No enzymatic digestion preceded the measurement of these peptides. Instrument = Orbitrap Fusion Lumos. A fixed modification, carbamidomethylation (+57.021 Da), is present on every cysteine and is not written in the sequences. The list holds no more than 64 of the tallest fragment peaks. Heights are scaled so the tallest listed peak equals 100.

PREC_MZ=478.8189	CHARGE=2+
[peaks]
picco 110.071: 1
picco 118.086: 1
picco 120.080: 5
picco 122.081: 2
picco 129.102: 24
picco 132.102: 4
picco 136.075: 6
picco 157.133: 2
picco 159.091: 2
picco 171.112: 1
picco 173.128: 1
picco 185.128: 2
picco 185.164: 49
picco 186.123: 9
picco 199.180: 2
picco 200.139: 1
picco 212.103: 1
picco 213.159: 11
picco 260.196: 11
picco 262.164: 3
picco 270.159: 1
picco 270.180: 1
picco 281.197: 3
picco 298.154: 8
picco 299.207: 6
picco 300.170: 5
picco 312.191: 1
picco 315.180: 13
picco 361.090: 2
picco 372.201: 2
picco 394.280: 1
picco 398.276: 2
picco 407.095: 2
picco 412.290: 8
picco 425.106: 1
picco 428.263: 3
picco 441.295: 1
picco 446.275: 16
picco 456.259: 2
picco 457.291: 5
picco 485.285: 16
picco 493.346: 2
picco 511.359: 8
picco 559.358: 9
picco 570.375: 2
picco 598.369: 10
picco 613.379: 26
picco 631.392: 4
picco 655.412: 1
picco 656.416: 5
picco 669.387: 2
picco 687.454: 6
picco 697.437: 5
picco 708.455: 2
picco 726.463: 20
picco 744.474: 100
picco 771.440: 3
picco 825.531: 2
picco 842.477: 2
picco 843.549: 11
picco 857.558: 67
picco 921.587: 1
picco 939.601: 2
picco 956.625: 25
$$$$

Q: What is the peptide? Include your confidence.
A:
1. VLGKIWKL: 0.99

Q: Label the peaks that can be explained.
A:
y6	744.474
y7	857.558
a2	185.164
parent	956.625
y3	446.275
int GKIW	485.285
int WK	315.180
b2	213.159
y2	260.196
y4	559.358
int GK	186.123
int LGKI	412.290
b5	511.359
y5	687.454
int LGK	299.207
b6	697.437
int IW	300.170
y1	132.102
y3-H2O	428.263
b4	398.276
immonium W	159.091
b5-H2O	493.346
b7	825.531
b3	270.180
int LG	171.112

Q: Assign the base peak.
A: The peak at m/z 744.474 is the ion y6, which here means the last 6 residues (GKIWKL), charge 1+.

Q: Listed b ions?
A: b2, b3, b4, b5, b6 and b7.

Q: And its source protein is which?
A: EH domain-containing protein 3 (EHD3, Q9NZN3, Homo sapiens), residues 480 to 487 (other genes whose proteins hold it: 2).

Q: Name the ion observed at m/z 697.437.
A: You are looking at b6 at m/z 697.437, which corresponds to the first 6 residues (VLGKIW), charge 1+.